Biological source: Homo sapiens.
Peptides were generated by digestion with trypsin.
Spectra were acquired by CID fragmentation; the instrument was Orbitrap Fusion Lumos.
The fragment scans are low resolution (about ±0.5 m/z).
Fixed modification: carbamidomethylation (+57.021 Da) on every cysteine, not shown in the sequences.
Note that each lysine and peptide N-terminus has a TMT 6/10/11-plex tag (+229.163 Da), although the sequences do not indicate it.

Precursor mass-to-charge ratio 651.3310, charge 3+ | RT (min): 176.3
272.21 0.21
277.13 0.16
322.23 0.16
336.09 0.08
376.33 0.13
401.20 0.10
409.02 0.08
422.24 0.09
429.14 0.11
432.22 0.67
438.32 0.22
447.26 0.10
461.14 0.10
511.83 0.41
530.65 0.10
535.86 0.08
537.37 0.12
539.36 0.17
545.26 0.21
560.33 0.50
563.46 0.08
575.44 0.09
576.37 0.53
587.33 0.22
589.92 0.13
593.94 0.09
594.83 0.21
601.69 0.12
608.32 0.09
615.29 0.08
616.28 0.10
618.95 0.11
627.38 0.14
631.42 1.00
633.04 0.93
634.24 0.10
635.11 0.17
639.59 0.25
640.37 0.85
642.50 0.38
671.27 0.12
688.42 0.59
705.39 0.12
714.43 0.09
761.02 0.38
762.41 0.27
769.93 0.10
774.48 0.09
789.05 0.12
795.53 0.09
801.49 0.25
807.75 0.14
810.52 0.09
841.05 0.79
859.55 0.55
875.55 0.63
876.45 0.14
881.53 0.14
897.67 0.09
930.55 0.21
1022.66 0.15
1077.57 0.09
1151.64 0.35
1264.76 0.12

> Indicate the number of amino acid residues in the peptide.
Residues: 14.

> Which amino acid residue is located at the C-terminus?
Arginine (R).

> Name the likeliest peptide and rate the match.
MAICGLFEIQQCPR (prob. 99%)

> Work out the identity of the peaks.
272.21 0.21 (y2)
277.13 0.16 (n/a)
322.23 0.16 (n/a)
336.09 0.08 (n/a)
376.33 0.13 (n/a)
401.20 0.10 (n/a)
409.02 0.08 (n/a)
422.24 0.09 (n/a)
429.14 0.11 (n/a)
432.22 0.67 (y3)
438.32 0.22 (n/a)
447.26 0.10 (n/a)
461.14 0.10 (n/a)
511.83 0.41 (b7²⁺)
530.65 0.10 (n/a)
535.86 0.08 (n/a)
537.37 0.12 (n/a)
539.36 0.17 (y8²⁺)
545.26 0.21 (b3)
560.33 0.50 (y4)
563.46 0.08 (n/a)
575.44 0.09 (n/a)
576.37 0.53 (b8²⁺)
587.33 0.22 (n/a)
589.92 0.13 (n/a)
593.94 0.09 (n/a)
594.83 0.21 (n/a)
601.69 0.12 (n/a)
608.32 0.09 (n/a)
615.29 0.08 (n/a)
616.28 0.10 (n/a)
618.95 0.11 (n/a)
627.38 0.14 (n/a)
631.42 1.00 (n/a)
633.04 0.93 (b9²⁺)
634.24 0.10 (n/a)
635.11 0.17 (n/a)
639.59 0.25 (n/a)
640.37 0.85 (n/a)
642.50 0.38 (n/a)
671.27 0.12 (n/a)
688.42 0.59 (y5)
705.39 0.12 (b4)
714.43 0.09 (n/a)
761.02 0.38 (y12²⁺ or b11²⁺)
762.41 0.27 (b5)
769.93 0.10 (n/a)
774.48 0.09 (n/a)
789.05 0.12 (n/a)
795.53 0.09 (n/a)
801.49 0.25 (y6)
807.75 0.14 (n/a)
810.52 0.09 (n/a)
841.05 0.79 (b12²⁺)
859.55 0.55 (n/a)
875.55 0.63 (b6)
876.45 0.14 (b6 iso1)
881.53 0.14 (n/a)
897.67 0.09 (n/a)
930.55 0.21 (y7)
1022.66 0.15 (b7)
1077.57 0.09 (y8)
1151.64 0.35 (b8)
1264.76 0.12 (b9)

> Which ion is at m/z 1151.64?
mz=1151.64; ion=b8; description=the first 8 residues (MAICGLFE), charge 1+

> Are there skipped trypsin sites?
No missed sites.

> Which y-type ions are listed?
y2, y3, y4, y5, y6, y7 and y8.

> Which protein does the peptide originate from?
U2 small nuclear ribonucleoprotein auxiliary factor 35 kDa subunit-related protein 1 (ZRSR2P1, Q15695), residues 314 to 327 (other genes whose proteins hold it: 1).